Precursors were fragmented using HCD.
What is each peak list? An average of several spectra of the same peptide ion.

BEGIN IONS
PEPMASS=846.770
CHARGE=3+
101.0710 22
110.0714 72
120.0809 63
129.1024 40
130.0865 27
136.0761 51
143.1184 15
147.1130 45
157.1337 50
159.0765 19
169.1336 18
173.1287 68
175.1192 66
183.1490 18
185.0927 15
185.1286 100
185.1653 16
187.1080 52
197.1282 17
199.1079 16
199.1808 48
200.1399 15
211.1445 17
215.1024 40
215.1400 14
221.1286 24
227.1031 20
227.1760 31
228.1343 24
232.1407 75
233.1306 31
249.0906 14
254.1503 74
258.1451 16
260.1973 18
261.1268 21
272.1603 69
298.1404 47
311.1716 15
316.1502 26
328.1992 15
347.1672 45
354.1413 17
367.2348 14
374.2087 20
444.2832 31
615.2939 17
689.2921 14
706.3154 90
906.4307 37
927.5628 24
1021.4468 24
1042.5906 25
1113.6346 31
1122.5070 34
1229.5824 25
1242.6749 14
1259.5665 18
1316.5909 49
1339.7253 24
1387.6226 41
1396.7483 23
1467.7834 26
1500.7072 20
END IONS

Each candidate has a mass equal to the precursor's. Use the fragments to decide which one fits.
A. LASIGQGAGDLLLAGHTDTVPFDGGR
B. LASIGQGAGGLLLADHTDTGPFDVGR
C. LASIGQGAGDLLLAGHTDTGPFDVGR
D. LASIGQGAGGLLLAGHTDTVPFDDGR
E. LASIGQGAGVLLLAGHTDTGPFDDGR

Option D: LASIGQGAGGLLLAGHTDTVPFDDGR.

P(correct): 99%
Annotated peaks: y1 175.1192, y2 232.1407, y3 347.1672, y6 706.3154, y8 906.4307, y10 1122.5070, y11 1259.5665, y12 1316.5909, y13 1387.6226, y14 1500.7072, b2 185.1286, b3 272.1603, y6-NH3 689.2921, b3-H2O 254.1503, b4-H2O 367.2348, a2 157.1337, int AS 159.0765, int VP-CO 169.1336, int VP 197.1282, int LL-CO 199.1808, int LL 227.1760, int GGL 228.1343, int SIG 258.1451, int DTV-H2O 298.1404, int DTV 316.1502, int HTD 354.1413, immonium Q 101.0710, immonium H 110.0714, immonium F 120.0809